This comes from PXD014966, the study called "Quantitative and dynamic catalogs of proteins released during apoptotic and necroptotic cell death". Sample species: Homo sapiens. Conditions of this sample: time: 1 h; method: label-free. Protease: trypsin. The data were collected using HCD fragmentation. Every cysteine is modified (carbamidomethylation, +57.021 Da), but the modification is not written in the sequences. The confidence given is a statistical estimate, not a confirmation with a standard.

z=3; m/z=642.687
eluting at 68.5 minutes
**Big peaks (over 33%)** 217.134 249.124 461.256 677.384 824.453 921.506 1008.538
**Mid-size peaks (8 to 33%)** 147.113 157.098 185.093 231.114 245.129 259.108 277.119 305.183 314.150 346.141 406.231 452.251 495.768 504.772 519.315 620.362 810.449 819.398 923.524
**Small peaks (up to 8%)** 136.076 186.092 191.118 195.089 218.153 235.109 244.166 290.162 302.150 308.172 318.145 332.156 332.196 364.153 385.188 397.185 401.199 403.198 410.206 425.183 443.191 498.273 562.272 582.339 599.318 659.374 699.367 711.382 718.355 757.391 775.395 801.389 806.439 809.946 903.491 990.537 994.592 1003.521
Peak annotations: y1 = 147.113, y2 = 218.153, y3 = 332.196, y5 = 582.339, y6 = 711.382, y7 = 810.449, y8 = 923.524, y15^2 = 809.946, b2 = 195.089, b3 = 308.172, b7 = 718.355, b8 = 819.398, b8^2 = 410.206, b10 = 1003.521, b3-18 = 290.162, b8-18 = 801.389, b8-18^2 = 401.199
Call: HGLPPSETIAIVEHINAK
Conf.: very likely
Modified residues: none; Chemical formula: C86H140N24O26; Theoretical neutral mass: 1925.0371 Da; Matched intensity: 12%; Bond coverage: 11 of 17; From protein: Pyridoxal phosphate homeostasis protein (PLPBP, O94903); Species: Homo sapiens